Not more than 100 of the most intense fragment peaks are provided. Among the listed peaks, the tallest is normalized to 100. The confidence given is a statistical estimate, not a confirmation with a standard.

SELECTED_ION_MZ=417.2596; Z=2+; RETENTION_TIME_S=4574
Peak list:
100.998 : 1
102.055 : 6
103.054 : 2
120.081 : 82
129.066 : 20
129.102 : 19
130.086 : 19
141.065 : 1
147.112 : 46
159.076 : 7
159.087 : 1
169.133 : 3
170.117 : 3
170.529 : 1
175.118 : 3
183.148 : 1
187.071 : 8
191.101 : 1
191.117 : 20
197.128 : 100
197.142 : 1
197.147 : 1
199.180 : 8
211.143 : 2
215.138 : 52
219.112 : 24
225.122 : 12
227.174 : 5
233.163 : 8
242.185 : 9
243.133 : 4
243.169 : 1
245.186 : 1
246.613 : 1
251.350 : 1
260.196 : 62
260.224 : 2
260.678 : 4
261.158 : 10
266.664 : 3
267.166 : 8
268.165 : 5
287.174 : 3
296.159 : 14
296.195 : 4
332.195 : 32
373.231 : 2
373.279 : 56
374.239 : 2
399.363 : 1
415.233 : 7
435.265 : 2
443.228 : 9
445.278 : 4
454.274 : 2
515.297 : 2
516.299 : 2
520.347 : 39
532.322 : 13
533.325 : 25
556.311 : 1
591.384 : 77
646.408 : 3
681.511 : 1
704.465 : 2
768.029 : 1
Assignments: 102.055: a1; 120.081: immonium F; 129.102: y1-18; 130.086: y1-17; 147.112: y1; 191.117: int. AF-28; 199.180: int. IL-28; 215.138: a2; 219.112: int. AF; 225.122: b2-18; 227.174: int. IL; 233.163: int. FI-28; 242.185: y2-18; 243.133: b2; 243.169: y2-17; 260.196: y2; 260.678: y4^2; 261.158: int. FI; 296.159: b3-18; 296.195: y5^2; 332.195: int. IAF; 373.279: y3; 374.239: int. FIL; 443.228: b4-18; 445.278: int. IAFI; 520.347: y4; 556.311: b5-18; 591.384: y5; 704.465: y6
Candidates, best first:
  EIAFILK (high, 99%)
Mods: none
Elemental formula: C41H68N8O10
Calculated monoisotopic mass: 832.5058 Da
Cleavages seen: 6 of 6
From protein: W2 domain-containing protein (AXG93_685s1060, A0A176WF14)
Location: 528-534
Neutral mass: 832.505 Da
Order not shown by the fragments: none

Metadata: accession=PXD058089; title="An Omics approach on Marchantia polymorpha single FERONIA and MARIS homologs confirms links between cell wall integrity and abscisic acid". Taxon: Marchantia polymorpha. The sample: run type: fraction series; material: thallus with rhizoids; pooled conditions: Tak-1, Tak-2, Mpfer-1, Mpmri-1; extract: strong cation exchange fractionation; fraction: SCX fraction 7. Proteins were proteolysed with trypsin. MS instrument: Q Exactive Plus | fragmentation: HCD.